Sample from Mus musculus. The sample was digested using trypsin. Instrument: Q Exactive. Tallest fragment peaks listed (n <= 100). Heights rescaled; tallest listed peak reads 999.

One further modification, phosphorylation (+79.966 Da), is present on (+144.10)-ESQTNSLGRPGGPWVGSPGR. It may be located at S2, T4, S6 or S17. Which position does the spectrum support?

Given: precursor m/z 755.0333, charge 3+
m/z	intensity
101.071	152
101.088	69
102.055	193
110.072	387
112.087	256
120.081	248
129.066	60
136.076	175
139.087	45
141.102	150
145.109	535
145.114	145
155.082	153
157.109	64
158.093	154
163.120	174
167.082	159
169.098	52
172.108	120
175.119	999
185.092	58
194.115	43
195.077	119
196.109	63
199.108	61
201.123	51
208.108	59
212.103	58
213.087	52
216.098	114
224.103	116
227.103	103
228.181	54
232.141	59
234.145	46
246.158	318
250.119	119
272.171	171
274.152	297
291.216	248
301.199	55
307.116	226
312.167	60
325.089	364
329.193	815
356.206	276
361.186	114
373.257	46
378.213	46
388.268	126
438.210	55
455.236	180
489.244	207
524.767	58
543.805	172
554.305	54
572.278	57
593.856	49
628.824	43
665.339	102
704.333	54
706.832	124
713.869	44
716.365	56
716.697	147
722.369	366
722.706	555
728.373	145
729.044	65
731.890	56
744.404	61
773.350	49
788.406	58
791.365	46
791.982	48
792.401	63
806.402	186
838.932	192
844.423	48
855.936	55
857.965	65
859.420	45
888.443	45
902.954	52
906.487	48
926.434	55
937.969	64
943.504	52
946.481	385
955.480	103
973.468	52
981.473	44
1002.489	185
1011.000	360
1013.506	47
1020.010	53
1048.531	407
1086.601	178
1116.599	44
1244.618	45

The site is S17, that is, (+144.10)-ESQTNSLGRPGGPWVGS(+79.97)PGR. There is a fit between b_6 at 791.365, b_14++ at 806.402 and b_15++ at 855.936 and S17, and none between b_6 at 791.365, b_14++ at 806.402 and b_15++ at 855.936 and S6. Placement on S17 fits b_5 at 704.333, b_14++ at 806.402 and b_15++ at 855.936; placement on T4 does not. Putting the modification on S17 matches b_2 at 361.186, b_3 at 489.244 and b_14++ at 806.402; putting it on S2 does not.

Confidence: 0.99
Fragment assignments:
- immonium Q, 101.071
- immonium E, 102.055
- immonium R-NH3, 112.087
- whole tag, 145.109
- y_1-H2O, 157.109
- y_1-NH3, 158.093
- y_1, 175.119
- int. PGG, 212.103
- y_2, 232.141
- a_1, 246.158
- b_1, 274.152
- y_3-NH3, 312.167
- y_3, 329.193
- b_2, 361.186
- y_5-H3PO4, 455.236
- b_3, 489.244
- y_11-H3PO4++, 524.767
- y_6-H3PO4, 554.305
- b_4-H2O, 572.278
- b_5, 704.333
- precursor-H3PO4+++, 722.369
- precursor-H3PO4+++ M+1, 722.706
- b_6-H2O, 773.350
- y_16-H3PO4++, 788.406
- b_6, 791.365
- b_14++, 806.402
- y_17-H3PO4++, 838.932
- b_15++, 855.936
- y_19-H3PO4++, 946.481
- y_11-H3PO4, 1048.531